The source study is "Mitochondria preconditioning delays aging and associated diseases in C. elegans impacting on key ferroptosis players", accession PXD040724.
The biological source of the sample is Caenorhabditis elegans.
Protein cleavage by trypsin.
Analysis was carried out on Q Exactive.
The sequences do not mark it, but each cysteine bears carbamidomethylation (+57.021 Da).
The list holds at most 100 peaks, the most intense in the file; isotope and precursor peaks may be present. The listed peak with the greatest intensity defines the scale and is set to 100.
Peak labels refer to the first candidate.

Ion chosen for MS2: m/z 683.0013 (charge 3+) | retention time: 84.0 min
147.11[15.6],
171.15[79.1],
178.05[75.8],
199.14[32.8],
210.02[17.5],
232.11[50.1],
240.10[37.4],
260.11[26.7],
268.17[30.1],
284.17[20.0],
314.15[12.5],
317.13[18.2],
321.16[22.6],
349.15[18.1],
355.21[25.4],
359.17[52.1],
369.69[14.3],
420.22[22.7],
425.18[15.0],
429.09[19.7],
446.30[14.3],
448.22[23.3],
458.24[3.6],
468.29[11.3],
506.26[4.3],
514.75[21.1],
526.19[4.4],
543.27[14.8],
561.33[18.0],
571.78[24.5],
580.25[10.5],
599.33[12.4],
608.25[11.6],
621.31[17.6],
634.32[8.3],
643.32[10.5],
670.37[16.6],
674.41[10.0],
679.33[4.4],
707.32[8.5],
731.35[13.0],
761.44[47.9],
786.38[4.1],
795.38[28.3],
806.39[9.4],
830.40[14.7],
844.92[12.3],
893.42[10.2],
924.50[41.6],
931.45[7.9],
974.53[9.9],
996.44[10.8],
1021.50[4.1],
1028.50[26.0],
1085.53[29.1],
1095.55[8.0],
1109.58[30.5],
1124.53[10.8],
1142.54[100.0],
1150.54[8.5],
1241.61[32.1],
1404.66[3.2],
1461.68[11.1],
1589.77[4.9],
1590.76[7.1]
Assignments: y(1) 147.11 | a(2) 171.15 | b(2) 199.14 | int VC-CO 232.11 | int VC 260.11 | y(2) 284.17 | int CVG 317.13 | int GAGY 349.15 | y(3) 355.21 | b(3) 359.17 | b(4) 458.24 | y(4) 468.29 | y(9)(2+) 514.75 | y(10)(2+) 543.27 | y(11)(2+) 571.78 | y(5) 599.33 | y(12)(2+) 621.31 | b(7) 643.32 | y(6) 670.37 | y(14)(2+) 731.35 | y(16)-H2O(2+) 786.38 | y(16)(2+) 795.38 | b(8) 806.39 | y(7) 830.40 | y(17)(2+) 844.92 | y(8) 931.45 | y(9) 1028.50 | y(10) 1085.53 | y(11)-H2O 1124.53 | y(11) 1142.54 | y(12) 1241.61 | y(14) 1461.68 | y(16) 1589.77 | y(16) 13C 1590.76
Sequence: VVCVGAGYVGGPTCAMIAHK [firm, 99%]
Molecular formula: C88H143N25O25S3; Error: -1.4 ppm; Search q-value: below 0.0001; Protein's organism: Caenorhabditis elegans; Precursor neutral mass: 2045.982 Da; Residues whose order the peaks leave open: G5-A6